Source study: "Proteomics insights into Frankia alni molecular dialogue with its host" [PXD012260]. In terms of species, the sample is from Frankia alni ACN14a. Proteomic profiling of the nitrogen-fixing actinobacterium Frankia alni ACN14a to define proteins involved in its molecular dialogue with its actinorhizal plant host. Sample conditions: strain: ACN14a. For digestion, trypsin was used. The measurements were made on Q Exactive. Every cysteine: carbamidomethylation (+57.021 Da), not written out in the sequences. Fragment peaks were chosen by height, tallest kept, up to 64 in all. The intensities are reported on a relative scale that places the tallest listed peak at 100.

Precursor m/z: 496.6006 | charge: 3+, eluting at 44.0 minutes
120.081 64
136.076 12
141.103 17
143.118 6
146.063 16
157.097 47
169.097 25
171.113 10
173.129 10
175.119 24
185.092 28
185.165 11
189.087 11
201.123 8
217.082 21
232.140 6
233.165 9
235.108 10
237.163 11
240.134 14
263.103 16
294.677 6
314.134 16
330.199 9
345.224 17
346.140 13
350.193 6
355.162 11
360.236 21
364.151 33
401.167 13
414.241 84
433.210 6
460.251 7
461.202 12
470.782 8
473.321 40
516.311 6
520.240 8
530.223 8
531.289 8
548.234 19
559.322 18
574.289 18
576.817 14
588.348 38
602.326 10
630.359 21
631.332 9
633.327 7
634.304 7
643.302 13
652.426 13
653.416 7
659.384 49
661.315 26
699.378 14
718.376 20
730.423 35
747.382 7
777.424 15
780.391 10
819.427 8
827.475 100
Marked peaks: 120.081: imm. F; 141.103: internal PA-CO; 143.118: internal LG-CO; 157.097: a2; 169.097: internal PA; 171.113: internal LG; 185.092: b2; 189.087: internal TD-CO; 217.082: internal TD; 235.108: internal DF-CO; 237.163: y4++; 240.134: internal PAA; 263.103: internal DF; 294.677: y5++; 314.134: internal PTD; 330.199: y6++; 346.140: internal TDF-H2O; 355.162: internal PAAD; 360.236: y3; 364.151: internal TDF; 401.167: b4; 414.241: y8++; 461.202: internal PTDF; 470.782: y9++; 473.321: y4; 520.240: a5; 530.223: b5-H2O; 548.234: b5; 574.289: internal PTDFL; 588.348: y5; 633.327: a6; 659.384: y6; 661.315: b6; 730.423: y7; 827.475: y8
Best match: SPTDFLPAADLGRK 99%
Modifications: none
Molecular formula: C66H106N18O21
Theoretical neutral mass: 1486.7780 Da
Mass error: +1.3 ppm
Intensity explained: 72%
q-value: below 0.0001
Source protein: Glutathionylspermidine synthase pre-ATP-grasp-like domain-containing protein (FRAAL4656, Q0RGT8)
Protein positions: 7-20
Stretches of unproven order: S1-P2, T3-D4, G12-K14